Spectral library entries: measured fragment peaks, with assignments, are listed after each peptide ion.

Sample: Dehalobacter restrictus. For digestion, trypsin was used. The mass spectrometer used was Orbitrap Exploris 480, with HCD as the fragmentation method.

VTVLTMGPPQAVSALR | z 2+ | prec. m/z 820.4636
m/z 110.071 (74)
m/z 120.081 (221)
m/z 129.102 (143)
m/z 136.076 (115)
m/z 143.118 (78)
m/z 147.113 (92)
m/z 171.113 (86)
m/z 173.129 (109) a2
m/z 175.119 (318) y1
m/z 183.113 (152) b2-H2O
m/z 183.149 (102)
m/z 199.181 (160)
m/z 200.139 (85)
m/z 201.124 (243) b2
m/z 203.085 (302)
m/z 211.144 (78)
m/z 215.139 (71)
m/z 227.176 (89)
m/z 228.135 (77)
m/z 235.108 (254)
m/z 244.093 (90)
m/z 263.103 (214)
m/z 279.083 (151)
m/z 282.182 (439) b3-H2O
m/z 296.198 (78)
m/z 300.192 (92) b3
m/z 312.192 (94)
m/z 336.105 (70)
m/z 373.154 (71)
m/z 392.146 (217)
m/z 397.244 (116)
m/z 446.274 (106) y4
m/z 463.183 (189)
m/z 469.775 (222) y9++
m/z 472.219 (69)
m/z 566.242 (149)
m/z 681.267 (81)
m/z 757.446 (201)
m/z 785.416 (134)
m/z 841.491 (133) y8
m/z 843.406 (71)
m/z 849.416 (147)
m/z 857.400 (148)
m/z 885.408 (155)
m/z 891.406 (649)
m/z 899.438 (103)
m/z 900.441 (126)
m/z 907.401 (70)
m/z 913.474 (82)
m/z 938.542 (809) y9
m/z 964.437 (107)
m/z 995.564 (1000) y10
m/z 1000.510 (245)
m/z 1004.492 (202)
m/z 1064.504 (242)
m/z 1113.591 (86)
m/z 1126.605 (479) y11
m/z 1172.632 (226)
m/z 1176.537 (250)
m/z 1177.560 (136)
m/z 1227.652 (498) y12
m/z 1305.590 (71)
m/z 1340.733 (125) y13
m/z 1362.603 (257)
Est. probability: 0.99

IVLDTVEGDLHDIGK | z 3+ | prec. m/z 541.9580
m/z 110.071 (80) imm H
m/z 120.081 (153)
m/z 129.102 (130) y1-H2O
m/z 130.086 (68) y1-NH3
m/z 136.075 (76)
m/z 147.113 (138) y1
m/z 160.079 (49)
m/z 173.128 (212) internal TV-CO
m/z 175.119 (78)
m/z 183.113 (65) internal TV-H2O
m/z 185.165 (1000) a2
m/z 186.124 (47) y2-H2O
m/z 187.144 (151)
m/z 189.087 (55) internal DT-CO
m/z 199.072 (84) internal DT-H2O
m/z 201.123 (208) internal TV
m/z 204.135 (202) y2
m/z 213.160 (404) b2
m/z 215.139 (48)
m/z 217.082 (114) internal DT
m/z 228.135 (66)
m/z 229.119 (238) internal LD
m/z 263.070 (146)
m/z 286.140 (43) internal VEG
m/z 298.140 (94)
m/z 312.156 (178) internal LDT-H2O
m/z 317.218 (107) y3
m/z 330.166 (220) internal LDT
m/z 366.178 (51) internal DLH
m/z 375.235 (51)
m/z 383.230 (61)
m/z 410.138 (168)
m/z 411.225 (58)
m/z 429.235 (53) internal VLDT
m/z 432.246 (115) y4
m/z 474.300 (52)
m/z 476.261 (59)
m/z 483.238 (52) y9-H2O++
m/z 492.242 (63) y9++
m/z 538.225 (79)
m/z 561.335 (339)
m/z 569.304 (135) y5
m/z 592.300 (54) y11++
m/z 626.421 (65)
m/z 635.364 (49)
m/z 649.256 (47)
m/z 649.816 (48) y12++
m/z 651.310 (88)
m/z 667.268 (96)
m/z 674.419 (236)
m/z 682.388 (149) y6
m/z 706.355 (47) y13++
m/z 780.350 (85)
m/z 797.416 (49) y7
m/z 821.487 (149)
m/z 854.436 (355) y8
m/z 936.525 (51)
m/z 946.497 (47)
m/z 965.473 (108) y9-H2O
m/z 983.480 (471) y9
m/z 1082.546 (114) y10
m/z 1095.486 (57)
m/z 1183.595 (60) y11
m/z 1298.622 (62) y12
Est. probability: 0.99